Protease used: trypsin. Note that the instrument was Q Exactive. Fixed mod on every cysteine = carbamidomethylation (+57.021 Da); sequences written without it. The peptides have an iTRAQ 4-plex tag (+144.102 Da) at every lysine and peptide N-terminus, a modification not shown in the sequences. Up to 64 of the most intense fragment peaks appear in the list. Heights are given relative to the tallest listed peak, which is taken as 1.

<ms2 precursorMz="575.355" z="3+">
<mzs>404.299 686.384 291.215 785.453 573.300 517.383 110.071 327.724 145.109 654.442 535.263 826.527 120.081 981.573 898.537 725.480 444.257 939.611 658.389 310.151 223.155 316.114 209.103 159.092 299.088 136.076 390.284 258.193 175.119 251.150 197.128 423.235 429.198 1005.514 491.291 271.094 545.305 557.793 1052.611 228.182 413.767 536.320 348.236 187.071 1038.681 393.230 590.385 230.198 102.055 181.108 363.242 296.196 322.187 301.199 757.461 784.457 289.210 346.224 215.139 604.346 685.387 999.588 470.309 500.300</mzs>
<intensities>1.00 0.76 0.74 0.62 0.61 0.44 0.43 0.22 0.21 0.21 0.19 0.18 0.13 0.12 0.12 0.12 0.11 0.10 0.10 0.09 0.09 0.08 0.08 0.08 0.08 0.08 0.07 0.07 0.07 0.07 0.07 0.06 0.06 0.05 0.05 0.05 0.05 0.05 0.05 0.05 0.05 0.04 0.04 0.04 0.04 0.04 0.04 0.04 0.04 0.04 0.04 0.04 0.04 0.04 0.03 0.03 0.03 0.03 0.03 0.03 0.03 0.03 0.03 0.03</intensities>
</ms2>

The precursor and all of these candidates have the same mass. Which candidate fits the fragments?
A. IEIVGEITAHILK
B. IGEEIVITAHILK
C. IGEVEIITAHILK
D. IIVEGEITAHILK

Selected: B, IGEEIVITAHILK.

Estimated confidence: 99%
Fragment annotation:
* 404.30 = y2
* 686.38 = b5
* 291.22 = y1
* 785.45 = b6
* 573.30 = b4
* 517.38 = y3
* 110.07 = imm. H
* 327.72 = y4(2+)
* 145.11 = tag ion
* 654.44 = y4
* 826.53 = y6
* 981.57 = b8-H2O
* 898.54 = b7
* 725.48 = y5
* 444.26 = b3
* 939.61 = y7
* 658.39 = a5
* 310.15 = int(TAH)
* 223.16 = int(HI-CO)
* 316.11 = int(GEE)
* 209.10 = int(AH)
* 258.19 = b1
* 251.15 = int(HI)
* 197.13 = int(IT-H2O)
* 423.24 = int(ITAH)
* 429.20 = int(GEEI)
* 545.31 = a4
* 1052.61 = b9-H2O
* 413.77 = y6(2+)
* 187.07 = int(GE)
* 1038.68 = y8
* 230.20 = a1
* 102.06 = imm. E
* 181.11 = int(AH-CO)
* 363.24 = y5(2+)
* 322.19 = int(AHI)
* 757.46 = a6
* 215.14 = int(IT)
* 604.35 = b10(2+)
* 999.59 = b8
* 470.31 = y7(2+)